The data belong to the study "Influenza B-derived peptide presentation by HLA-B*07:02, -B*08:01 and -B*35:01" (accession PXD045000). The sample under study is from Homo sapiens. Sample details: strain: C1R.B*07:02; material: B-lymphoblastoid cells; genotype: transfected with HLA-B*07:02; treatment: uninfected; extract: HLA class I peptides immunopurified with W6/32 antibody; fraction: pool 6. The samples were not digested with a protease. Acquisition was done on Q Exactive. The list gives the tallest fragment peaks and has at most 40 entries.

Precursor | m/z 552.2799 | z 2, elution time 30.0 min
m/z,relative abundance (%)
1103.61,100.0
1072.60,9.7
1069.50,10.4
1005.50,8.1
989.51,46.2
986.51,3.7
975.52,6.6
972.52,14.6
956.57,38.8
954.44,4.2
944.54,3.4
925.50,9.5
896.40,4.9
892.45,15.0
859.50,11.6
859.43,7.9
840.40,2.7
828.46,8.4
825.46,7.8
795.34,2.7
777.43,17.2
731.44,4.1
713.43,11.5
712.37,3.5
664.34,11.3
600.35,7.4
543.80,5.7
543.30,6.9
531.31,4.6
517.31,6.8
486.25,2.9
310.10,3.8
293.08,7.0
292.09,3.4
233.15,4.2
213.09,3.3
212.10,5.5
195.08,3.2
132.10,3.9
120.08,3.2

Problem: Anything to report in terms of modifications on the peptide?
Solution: Yes, it bears oxidation on M5.

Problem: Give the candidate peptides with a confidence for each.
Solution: NPDIM(+15.99)RQTL, probability 99%

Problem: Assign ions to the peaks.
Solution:
mz,ion
132.10,y1
233.15,y2
517.31,y4
664.34,y5
777.43,y6
892.45,y7
989.51,y8
212.10,b2
600.35,y5-CH4SO
713.43,y6-CH4SO
828.46,y7-CH4SO
486.25,y8-H2O++
195.08,b2-NH3
310.10,b3-NH3
954.44,b8-H2O

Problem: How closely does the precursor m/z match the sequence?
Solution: The theoretical value, m/z 552.2793, yields a relative error of +1.0 ppm.

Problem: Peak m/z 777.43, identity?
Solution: For m/z 777.43, the assignment is y6: the last 6 residues (IMRQTL), charge 1+.